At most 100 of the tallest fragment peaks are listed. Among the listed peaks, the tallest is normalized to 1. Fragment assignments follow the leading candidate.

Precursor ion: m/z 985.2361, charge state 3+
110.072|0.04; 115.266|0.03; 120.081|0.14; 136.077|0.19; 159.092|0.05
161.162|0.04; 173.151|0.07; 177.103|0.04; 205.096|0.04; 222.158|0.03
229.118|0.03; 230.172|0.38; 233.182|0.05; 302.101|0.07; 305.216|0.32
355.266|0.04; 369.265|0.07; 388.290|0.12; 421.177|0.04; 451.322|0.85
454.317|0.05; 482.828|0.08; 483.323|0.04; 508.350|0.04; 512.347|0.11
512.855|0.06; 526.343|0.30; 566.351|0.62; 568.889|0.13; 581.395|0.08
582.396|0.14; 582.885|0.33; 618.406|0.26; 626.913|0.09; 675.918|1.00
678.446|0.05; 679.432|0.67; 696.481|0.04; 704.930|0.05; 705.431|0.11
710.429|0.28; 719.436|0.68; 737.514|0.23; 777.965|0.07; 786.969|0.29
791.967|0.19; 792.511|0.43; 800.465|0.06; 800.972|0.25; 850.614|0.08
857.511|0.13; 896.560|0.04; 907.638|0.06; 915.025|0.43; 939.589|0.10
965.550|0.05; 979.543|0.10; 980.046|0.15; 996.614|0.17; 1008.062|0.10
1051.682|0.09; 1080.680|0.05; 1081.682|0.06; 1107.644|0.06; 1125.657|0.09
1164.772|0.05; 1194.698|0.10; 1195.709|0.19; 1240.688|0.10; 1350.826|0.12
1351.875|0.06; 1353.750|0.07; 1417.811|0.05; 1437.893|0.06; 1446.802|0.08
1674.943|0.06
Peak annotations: [(451.322, "y1"), (566.351, "y2"), (679.432, "y3"), (792.511, "y4"), (939.589, "y5"), (996.614, "y6"), (1125.657, "y7"), (1240.688, "y8"), (1353.750, "y9"), (737.514, "b1"), (369.265, "b1++"), (850.614, "b2"), (907.638, "b3"), (454.317, "b3++"), (482.828, "b4++"), (1051.682, "b5"), (526.343, "b5++"), (1164.772, "b6"), (582.885, "b6++"), (618.406, "b7++"), (1350.826, "b8"), (675.918, "b8++"), (719.436, "b9++"), (800.972, "b10++"), (857.511, "b11++"), (915.025, "b12++"), (979.543, "b13++"), (1008.062, "b14++"), (1194.698, "b17++"), (1107.644, "y7-H2O"), (710.429, "b9-H2O++"), (791.967, "b10-H2O++"), (229.118, "internal LD"), (302.101, "internal DEG"), (120.081, "immonium F"), (136.077, "immonium Y"), (305.216, "tag ion"), (980.046, "b13++ isotope")]
Ranking:
  (+304.21)-K(+304.21)LGGSLADSYLDEGFLLDK(+304.21), 99%
Modified residues: a TMTpro tag on the N-terminus, a TMTpro tag on K1 and a TMTpro tag on K19; Elemental formula: C116[13C]21H220N24[15N]6O40; Monoisotopic mass: 2952.6630 Da; Precursor mass error: +7.9 ppm; Bond coverage: 18 of 18; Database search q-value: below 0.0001; Residues whose order the peaks leave open: none

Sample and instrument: Taxonomy: Mus musculus. Enzyme: trypsin. Data were collected on Orbitrap Fusion Lumos.